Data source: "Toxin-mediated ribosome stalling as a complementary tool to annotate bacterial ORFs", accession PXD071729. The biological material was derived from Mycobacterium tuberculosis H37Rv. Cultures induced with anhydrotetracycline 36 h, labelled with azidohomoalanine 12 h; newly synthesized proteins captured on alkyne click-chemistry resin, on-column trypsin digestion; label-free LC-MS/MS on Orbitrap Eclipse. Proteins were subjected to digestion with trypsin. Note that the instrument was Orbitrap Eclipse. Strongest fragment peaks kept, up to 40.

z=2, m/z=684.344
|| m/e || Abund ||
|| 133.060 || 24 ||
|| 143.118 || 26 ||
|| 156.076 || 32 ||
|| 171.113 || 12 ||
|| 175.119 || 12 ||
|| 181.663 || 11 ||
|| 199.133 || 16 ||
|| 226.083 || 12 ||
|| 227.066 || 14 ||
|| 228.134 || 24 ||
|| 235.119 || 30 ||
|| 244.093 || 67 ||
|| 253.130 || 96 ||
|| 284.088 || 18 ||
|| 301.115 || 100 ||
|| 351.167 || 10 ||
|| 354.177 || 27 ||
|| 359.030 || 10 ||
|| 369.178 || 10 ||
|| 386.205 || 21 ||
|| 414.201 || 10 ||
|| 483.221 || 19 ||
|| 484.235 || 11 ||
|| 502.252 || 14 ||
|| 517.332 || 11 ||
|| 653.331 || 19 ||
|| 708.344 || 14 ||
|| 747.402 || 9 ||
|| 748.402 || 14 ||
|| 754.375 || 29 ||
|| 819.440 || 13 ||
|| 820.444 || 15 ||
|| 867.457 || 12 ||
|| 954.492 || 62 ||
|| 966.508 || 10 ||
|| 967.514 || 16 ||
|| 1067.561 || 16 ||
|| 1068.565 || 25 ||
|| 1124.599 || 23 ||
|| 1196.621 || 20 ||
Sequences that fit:
* DQGISITAEVTPH: 0.99
Modifications: none | Calculated monoisotopic mass: 1366.6729 Da | Bond coverage: 9 of 12 | Protein's organism: Mycobacterium tuberculosis | Neutral mass: 1366.673 Da
Annotated peaks:
int. GI-CO	143.118
y_1	156.076
int. GI	171.113
b_2-H2O	226.083
b_2-NH3	227.066
y_2-H2O	235.119
b_2	244.093
y_2	253.130
b_3-NH3	284.088
b_3	301.115
y_3	354.177
a_4	386.205
b_4	414.201
b_5-H2O	483.221
y_6	653.331
y_7	754.375
y_8	867.457
y_9	954.492
y_11	1124.599